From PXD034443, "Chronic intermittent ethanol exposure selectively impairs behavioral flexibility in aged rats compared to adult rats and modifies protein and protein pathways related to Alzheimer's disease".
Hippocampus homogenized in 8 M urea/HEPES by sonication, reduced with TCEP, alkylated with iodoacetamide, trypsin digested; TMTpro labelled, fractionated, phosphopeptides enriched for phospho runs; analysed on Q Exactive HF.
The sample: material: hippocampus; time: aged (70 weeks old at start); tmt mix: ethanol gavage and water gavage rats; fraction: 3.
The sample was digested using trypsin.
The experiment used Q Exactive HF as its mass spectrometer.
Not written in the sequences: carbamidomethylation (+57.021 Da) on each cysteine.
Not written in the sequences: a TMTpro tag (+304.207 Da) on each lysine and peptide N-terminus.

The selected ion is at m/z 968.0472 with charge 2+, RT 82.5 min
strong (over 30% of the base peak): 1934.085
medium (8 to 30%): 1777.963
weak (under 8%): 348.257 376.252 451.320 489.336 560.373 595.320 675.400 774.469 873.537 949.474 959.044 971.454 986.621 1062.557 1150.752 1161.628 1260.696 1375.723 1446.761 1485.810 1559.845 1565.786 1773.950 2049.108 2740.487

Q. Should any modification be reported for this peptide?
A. No modification to report.

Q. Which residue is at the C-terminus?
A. R, arginine.

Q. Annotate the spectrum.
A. [(595.320, "y5"), (949.474, "y8 +PQE"), (1062.557, "y9 +I"), (1161.628, "y10 +V"), (1260.696, "y11 +V"), (1375.723, "y12 +D"), (1446.761, "y13 +A"), (1559.845, "y14 +L"), (376.252, "b1 +A"), (489.336, "b2 +L"), (560.373, "b3 +A"), (675.400, "b4 +D"), (774.469, "b5 +V"), (873.537, "b6 +V"), (986.621, "b7 +I"), (348.257, "a1"), (959.044, "precursor-H2O^2")]

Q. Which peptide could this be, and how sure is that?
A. ALADVVIPQEYGISR
Match confidence: 99%

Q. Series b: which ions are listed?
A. b1, b2, b3, b4, b5, b6 and b7.